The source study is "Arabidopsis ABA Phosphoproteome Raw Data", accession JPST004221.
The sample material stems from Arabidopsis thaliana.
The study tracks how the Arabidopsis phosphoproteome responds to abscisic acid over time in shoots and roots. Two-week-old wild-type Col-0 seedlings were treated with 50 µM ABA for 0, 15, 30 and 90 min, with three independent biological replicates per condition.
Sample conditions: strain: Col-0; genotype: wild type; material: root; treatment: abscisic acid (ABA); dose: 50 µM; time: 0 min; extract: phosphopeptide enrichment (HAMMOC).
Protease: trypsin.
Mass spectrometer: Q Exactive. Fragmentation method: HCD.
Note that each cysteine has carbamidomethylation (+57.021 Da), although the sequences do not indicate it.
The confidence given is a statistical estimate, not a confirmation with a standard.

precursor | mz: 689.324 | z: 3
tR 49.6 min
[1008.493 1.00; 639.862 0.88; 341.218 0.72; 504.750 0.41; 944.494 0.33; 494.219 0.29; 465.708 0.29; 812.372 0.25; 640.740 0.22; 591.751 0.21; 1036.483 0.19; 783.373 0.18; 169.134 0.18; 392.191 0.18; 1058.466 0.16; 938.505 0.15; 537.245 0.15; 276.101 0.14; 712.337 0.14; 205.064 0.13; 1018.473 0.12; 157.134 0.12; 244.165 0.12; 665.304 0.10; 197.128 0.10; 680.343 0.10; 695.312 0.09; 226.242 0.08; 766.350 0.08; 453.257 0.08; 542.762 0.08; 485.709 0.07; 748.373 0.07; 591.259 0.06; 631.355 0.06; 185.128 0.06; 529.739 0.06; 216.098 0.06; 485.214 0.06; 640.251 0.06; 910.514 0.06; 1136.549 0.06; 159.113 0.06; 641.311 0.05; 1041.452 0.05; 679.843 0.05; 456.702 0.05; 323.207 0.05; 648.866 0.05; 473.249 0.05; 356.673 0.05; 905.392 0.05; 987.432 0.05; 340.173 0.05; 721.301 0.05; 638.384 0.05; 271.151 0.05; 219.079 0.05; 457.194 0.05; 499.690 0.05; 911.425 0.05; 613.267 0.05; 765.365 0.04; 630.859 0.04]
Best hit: QQNQGGVAM[Oxidation]GAPVFQGGM[Oxidation]TR (99%)
PTMs: oxidation on M9 and oxidation on M18; Molecular formula: C84H136N28O29S2; Theoretical neutral mass: 2064.9469 Da; Cleavages seen: 9 of 19; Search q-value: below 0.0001; Measured neutral mass: 2064.950 Da; Order not fixed by the main ion series: Q1-G6, P12-V13, G16-R20
Ion assignments: y9 (1008.49) | y9++ (504.75) | y9-CH4SO (944.49) | y7 (812.37) | b8 (783.37) | b11 (1058.47) | y5 (537.25) | AM[Oxidation]G internal (276.10) | b7 (712.34) | y6 (665.30) | b7-NH3 (695.31) | b8-NH3 (766.35) | y7-CH4SO (748.37) | y11 (1136.55) | y5-CH4SO (473.25) | b10 (987.43) | b6 (613.27) | b8-H2O (765.37)